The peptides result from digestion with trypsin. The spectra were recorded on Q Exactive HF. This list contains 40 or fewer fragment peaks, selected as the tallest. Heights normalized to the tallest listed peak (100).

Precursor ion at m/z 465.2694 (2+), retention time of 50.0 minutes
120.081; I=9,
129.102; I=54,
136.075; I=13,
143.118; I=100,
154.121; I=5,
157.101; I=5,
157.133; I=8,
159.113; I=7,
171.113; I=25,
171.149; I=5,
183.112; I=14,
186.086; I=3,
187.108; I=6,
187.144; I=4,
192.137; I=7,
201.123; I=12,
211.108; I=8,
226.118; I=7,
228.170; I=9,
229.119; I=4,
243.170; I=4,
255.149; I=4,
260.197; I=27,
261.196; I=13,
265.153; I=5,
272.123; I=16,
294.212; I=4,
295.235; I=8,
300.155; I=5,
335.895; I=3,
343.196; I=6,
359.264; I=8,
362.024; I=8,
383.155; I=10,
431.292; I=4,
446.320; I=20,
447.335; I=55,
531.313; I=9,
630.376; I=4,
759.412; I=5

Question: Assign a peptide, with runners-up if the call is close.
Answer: {"GIEVGDVKL": "99%"}

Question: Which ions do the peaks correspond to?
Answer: 143.118 is a(2); 171.113 is b(2); 243.170 is y(2)-NH3; 260.197 is y(2); 272.123 is internal VGD; 300.155 is b(3); 343.196 is internal DVK; 359.264 is y(3); 531.313 is y(5); 630.376 is y(6)

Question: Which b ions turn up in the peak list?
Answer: b2 and b3.

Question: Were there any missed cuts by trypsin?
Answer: Total missed: 1 (after K8).

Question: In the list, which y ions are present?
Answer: y2, y3, y5 and y6.

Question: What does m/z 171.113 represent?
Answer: The signal at m/z 171.113 is annotated b(2): the first 2 residues (GI), charge 1+.